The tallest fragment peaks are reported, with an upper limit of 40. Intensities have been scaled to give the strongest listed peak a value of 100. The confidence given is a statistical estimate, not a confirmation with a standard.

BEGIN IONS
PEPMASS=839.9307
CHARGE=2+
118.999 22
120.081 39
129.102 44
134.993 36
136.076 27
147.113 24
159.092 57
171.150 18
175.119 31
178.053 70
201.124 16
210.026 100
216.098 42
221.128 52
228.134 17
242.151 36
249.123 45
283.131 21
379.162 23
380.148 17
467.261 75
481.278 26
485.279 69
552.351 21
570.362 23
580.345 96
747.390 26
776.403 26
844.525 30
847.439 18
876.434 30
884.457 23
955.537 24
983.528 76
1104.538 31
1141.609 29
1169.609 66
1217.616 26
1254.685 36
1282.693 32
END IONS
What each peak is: 283.131 is y2+ +TY | 884.457 is b9+ | 983.528 is b10+ +V | 1169.609 is b11+ +W | 1282.693 is b12+ +I | 379.162 is y3-H2O+ | 380.148 is y3-NH3+ | 955.537 is a10+ | 1141.609 is a11+ | 136.076 is immonium Y | 159.092 is immonium W
Peptide: VADRVNAGTVWINTY (90%)
Modified residues: none; Molecular formula: C75H115N21O23; Error: -0.4 ppm; Intensity explained: 26%; Cleavages seen: 5 of 14; From protein: Potassium-activated aldehyde dehydrogenase, mitochondrial (ALD4, P46367); Residues: 464-478; Species: Saccharomyces cerevisiae; Observed mass: 1677.847 Da; Order taken from the database: V1-T9, T14-Y15

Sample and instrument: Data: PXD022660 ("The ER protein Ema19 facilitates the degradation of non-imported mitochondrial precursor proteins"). The study covers Chlamydomonas reinhardtii and Saccharomyces cerevisiae. Sample conditions: material: cell lysate; medium: full medium with 2% glucose; extract: GFP-Trap co-immunoprecipitation, on-bead tryptic digest. Proteins were cut into peptides with trypsin. The instrument was Q Exactive HF. Fragment peaks have been charge-reduced to 1+ wherever their charge could be determined.